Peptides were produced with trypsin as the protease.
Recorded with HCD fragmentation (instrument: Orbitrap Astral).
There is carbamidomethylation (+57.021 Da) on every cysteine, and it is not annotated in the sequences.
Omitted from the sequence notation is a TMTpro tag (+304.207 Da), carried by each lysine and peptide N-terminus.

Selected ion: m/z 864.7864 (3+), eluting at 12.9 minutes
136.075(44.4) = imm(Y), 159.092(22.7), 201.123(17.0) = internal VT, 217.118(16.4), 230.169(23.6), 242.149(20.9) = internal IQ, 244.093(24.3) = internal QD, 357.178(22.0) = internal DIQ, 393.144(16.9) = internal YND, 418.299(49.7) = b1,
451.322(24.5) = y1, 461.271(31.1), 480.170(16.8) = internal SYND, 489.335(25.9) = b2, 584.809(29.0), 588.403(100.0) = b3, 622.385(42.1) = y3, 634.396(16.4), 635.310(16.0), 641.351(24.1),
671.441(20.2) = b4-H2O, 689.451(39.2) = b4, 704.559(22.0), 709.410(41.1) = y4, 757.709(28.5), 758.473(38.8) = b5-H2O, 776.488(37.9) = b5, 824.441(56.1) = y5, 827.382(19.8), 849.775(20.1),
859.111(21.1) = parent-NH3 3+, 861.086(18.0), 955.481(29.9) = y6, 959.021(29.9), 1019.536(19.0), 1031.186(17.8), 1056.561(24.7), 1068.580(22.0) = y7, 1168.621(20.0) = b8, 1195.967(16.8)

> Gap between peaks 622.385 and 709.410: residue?
Observed difference: 87.025. Matching residue: serine (S). Residue mass: 87.032.

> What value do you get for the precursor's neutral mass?
The neutral mass is 2591.337 Da, from (m/z − 1.00728) × 3.

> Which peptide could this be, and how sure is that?
LAVTSYNDIQDLMDSGNK - 99%

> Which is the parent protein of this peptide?
Kinesin-like protein KIF1A (KIF1A, Q12756), residues 184 to 201.